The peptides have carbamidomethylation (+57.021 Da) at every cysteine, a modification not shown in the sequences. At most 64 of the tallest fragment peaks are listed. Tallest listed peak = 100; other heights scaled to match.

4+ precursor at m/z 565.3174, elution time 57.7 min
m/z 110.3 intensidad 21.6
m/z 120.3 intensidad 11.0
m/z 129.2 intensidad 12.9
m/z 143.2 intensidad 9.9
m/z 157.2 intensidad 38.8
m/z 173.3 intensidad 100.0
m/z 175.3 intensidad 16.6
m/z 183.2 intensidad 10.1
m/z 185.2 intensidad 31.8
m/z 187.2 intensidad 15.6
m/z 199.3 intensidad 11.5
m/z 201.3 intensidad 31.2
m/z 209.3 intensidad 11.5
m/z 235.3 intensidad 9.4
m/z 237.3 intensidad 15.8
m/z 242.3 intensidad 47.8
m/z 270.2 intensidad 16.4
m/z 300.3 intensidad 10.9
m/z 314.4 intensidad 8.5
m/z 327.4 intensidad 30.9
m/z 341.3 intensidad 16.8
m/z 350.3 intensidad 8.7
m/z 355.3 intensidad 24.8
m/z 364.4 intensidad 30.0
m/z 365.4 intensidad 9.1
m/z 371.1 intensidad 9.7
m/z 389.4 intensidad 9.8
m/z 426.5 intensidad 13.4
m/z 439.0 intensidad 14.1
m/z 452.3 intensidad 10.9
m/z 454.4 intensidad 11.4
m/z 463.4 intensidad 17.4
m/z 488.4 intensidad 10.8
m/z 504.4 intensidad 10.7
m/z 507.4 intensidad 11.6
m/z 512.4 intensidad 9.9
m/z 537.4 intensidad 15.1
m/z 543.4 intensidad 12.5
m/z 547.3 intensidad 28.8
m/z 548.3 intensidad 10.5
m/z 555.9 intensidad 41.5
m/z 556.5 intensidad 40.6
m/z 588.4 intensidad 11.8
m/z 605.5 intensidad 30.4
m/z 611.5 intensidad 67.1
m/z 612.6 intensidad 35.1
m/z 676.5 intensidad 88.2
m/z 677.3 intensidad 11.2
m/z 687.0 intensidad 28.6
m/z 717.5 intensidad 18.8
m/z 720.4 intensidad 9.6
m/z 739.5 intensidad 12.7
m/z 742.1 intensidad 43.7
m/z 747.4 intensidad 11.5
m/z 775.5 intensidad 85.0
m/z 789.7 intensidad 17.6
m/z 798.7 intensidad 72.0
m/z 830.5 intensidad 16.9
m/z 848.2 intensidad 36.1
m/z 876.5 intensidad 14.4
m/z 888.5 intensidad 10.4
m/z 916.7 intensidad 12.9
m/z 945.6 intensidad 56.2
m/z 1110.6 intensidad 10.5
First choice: TVLIHVLGSDIPHHNHTVLR
P(correct): 0.99
Mods: none; Calculated monoisotopic mass: 2257.2444 Da; Bond coverage: 11 of 19; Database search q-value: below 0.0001; Residues the ladder does not order: T1-V2, G8-I11, P12-H13, N15-H16, T17-L19
Peaks accounted for: 173.3 = a2 | 798.7 = y14(2+) | 611.5 = y16(3+) | 742.1 = y13(2+) | 555.9 = y9(2+) | 157.2 = y1-H2O | 848.2 = y15(2+) | 201.3 = b2 | 687.0 = y18(3+) | 110.3 = imm(H) | 175.3 = y1 | 270.2 = y2-H2O | 876.5 = y7 | 439.0 = y7(2+) | 916.7 = y16(2+) | 739.5 = y6 | 507.4 = y8(2+) or b14(3+) | 488.4 = y4 | 1110.6 = y9 | 314.4 = b3

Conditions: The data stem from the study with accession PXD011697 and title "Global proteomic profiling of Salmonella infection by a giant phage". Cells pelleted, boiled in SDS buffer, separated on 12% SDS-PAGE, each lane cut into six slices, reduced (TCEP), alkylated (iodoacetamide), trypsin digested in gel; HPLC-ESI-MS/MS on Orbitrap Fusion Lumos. Recorded for this sample: organism: Salmonella enterica serovar Typhimurium; material: cells; medium: M9CA medium with glucose. Proteolytic enzyme: trypsin. The spectra were recorded on Orbitrap Fusion Lumos. Fragment tolerance: 0.5 m/z.